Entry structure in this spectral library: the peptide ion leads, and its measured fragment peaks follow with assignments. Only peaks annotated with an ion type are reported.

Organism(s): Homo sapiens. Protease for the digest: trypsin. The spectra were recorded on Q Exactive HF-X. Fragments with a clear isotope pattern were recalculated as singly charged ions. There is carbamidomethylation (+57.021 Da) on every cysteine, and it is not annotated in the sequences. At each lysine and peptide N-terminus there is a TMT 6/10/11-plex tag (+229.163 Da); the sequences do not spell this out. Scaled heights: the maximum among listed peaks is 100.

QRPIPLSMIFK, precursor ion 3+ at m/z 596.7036
101.07 8 imm Q
104.05 11 imm M
120.08 44 imm F
230.17 100 whole tag
298.18 9 int PLS
376.28 77 y1
497.30 12 b2-17
514.33 8 b2
523.34 65 y2
636.43 28 y3
696.47 38 a4
707.44 26 b4-17
724.47 16 b4
767.47 13 y4
821.52 18 b5
854.50 23 y5
906.61 27 a6
934.60 15 b6
993.65 12 a7
1003.63 14 b7-18
1021.64 52 b7
1064.64 11 y7
1124.68 28 a8
1152.68 36 b8
Chance of being right: 99%

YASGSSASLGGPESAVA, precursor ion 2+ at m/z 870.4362
155.08 22 int GP
189.12 11 y2
199.11 20 int PE-28
212.10 20 int GGP
227.10 81 int PE
230.17 34 whole tag
284.12 23 int GPE
296.12 70 int PES-18
314.13 23 int PES
341.15 15 int GGPE
385.17 10 int PESA
393.23 19 b1
464.27 17 b2
551.30 14 b3
608.32 14 b4
695.36 21 b5
764.38 9 b6-18
782.39 32 b6
825.43 7 a7
835.41 8 b7-18
853.43 58 b7
912.46 10 a8
922.45 43 b8-18
940.46 86 b8
1025.55 10 a9
1035.53 29 b9-18
1053.54 51 b9
1110.56 72 b10
1139.59 8 a11
1167.58 100 b11
Chance of being right: 99%

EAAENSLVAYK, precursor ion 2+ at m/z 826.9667
213.16 18 int LV
230.17 100 whole tag
331.22 21 a1
359.21 53 b1
376.28 52 y1
402.26 11 a2
430.25 40 b2
473.29 10 a3
501.29 33 b3
539.34 47 y2
602.33 9 a4
610.38 66 y3
630.33 33 b4
709.44 34 y4
744.37 26 b5
813.39 15 b6-18
822.53 13 y5
831.40 44 b6
909.56 7 y6
944.49 20 b7
1023.60 19 y7
1043.56 43 b8
1114.59 32 b9
1152.65 14 y8
1294.72 14 y10
Chance of being right: 99%

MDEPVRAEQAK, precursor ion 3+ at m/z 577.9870
112.09 9 imm R-17
230.17 100 whole tag
376.28 36 y1
447.31 16 y2
476.24 36 b2
605.28 36 b3
775.45 10 y5
1127.67 30 y8
1256.71 26 y9
Chance of being right: 99%

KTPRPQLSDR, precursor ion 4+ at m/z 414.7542
112.09 7 imm R-17
158.09 6 y1-17
175.12 41 y1
230.17 28 whole tag
377.18 9 y3
490.26 9 y4
601.29 6 y5-17
660.48 7 a2
688.47 16 b2
715.37 14 y6
924.60 23 b4-17
1481.89 15 b9
1655.99 100 prec
Chance of being right: 99%

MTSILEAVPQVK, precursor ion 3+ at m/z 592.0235
102.06 14 imm E
198.12 6 int PQ-28
226.12 19 int PQ
230.17 36 whole tag
243.13 10 int LE
325.19 4 int VPQ
361.21 5 b1
376.28 45 y1
475.34 39 y2
531.28 5 b3-18
549.29 25 b3
586.38 9 y3-17
603.40 15 y3
634.38 7 a4
644.37 7 b4-18
662.37 63 b4
683.43 9 y4-17
700.46 100 y4
775.46 41 b5
904.50 47 b6
975.54 28 b7
Chance of being right: 99%